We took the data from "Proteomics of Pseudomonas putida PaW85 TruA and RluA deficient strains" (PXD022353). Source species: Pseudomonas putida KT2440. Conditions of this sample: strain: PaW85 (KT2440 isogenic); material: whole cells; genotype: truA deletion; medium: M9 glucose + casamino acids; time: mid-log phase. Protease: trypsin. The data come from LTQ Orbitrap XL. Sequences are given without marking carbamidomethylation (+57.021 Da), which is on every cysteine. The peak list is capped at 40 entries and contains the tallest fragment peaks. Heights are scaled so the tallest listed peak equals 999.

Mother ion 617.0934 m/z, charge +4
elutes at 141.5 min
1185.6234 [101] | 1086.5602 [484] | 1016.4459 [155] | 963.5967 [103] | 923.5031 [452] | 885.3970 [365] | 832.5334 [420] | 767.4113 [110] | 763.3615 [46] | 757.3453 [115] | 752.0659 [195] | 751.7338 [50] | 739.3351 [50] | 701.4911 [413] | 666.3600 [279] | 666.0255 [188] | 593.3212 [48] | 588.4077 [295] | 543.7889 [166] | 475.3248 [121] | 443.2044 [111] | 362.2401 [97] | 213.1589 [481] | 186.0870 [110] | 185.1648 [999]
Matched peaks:
185.1648 a2
213.1589 b2
543.7889 y9^2
593.3212 y10^2
666.0255 y19^3
666.3600 y19^3 isotope
751.7338 y22^3
767.4113 y6
923.5031 y8
1086.5602 y9
1185.6234 y10
Call: VIVSAPAKGADATVVYGVNHDILR
Posterior probability: 90%
Modifications: none | Calculated mass: 2464.3438 Da | Mass error: +0.3 ppm | Backbone bonds with an ion: 6 of 23 | Protein's organism: Pseudomonas putida | Observed mass: 2464.344 Da | Residues the ladder does not order: V1-I2, V3-A5, P6-V14, G17-V18, N19-R24